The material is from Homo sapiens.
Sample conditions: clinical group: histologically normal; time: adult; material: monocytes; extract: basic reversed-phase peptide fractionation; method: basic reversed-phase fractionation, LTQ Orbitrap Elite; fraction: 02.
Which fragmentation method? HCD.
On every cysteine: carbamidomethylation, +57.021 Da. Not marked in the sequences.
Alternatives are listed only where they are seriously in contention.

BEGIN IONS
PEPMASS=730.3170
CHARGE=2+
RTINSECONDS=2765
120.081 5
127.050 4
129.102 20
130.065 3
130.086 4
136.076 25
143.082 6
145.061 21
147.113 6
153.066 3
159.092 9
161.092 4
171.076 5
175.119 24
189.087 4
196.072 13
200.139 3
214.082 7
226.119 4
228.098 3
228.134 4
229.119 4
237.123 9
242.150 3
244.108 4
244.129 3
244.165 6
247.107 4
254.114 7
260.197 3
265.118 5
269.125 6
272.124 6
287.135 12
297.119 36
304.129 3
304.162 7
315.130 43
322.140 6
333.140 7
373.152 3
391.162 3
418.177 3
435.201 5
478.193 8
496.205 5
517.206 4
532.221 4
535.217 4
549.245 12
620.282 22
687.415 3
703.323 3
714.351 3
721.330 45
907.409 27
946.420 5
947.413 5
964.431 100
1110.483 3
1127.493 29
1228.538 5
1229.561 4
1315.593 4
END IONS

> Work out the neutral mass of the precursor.
Mass (neutral) 1458.619 Da, computed as (m/z − 1.00728) × 2.

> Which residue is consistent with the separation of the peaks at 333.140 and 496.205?
Spacing 163.065 -> tyrosine (Y), residue mass 163.063.

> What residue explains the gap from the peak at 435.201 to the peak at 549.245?
The step is 114.044; asparagine (N) has residue mass 114.043 and matches it.

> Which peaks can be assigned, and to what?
{"y1": 175.12, "y2": 304.16, "y3": 435.20, "y4": 549.25, "y5": 620.28, "y6": 721.33, "y7": 907.41, "y8": 964.43, "y9": 1127.49, "y10": 1228.54, "b1": 145.06, "b3": 333.14, "b4": 496.21, "y2-NH3": 287.14, "y3-NH3": 418.18, "y4-NH3": 532.22, "y6-H2O": 703.32, "y8-H2O": 946.42, "y8-NH3": 947.41, "b2-H2O": 214.08, "b3-H2O": 315.13, "b4-H2O": 478.19, "b5-H2O": 535.22, "ST-CO internal": 161.09, "ST-H2O internal": 171.08, "ST internal": 189.09, "TY-CO internal": 237.12, "GW internal": 244.11, "TY-H2O internal": 247.11, "TY internal": 265.12, "TYG-H2O internal": 304.13, "TYG internal": 322.14, "imm Y": 136.08, "imm W": 159.09}

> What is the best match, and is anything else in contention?
[Carbamyl]-TSTYGWTANMER
Confidence in the match: 0.99
Runners-up: none found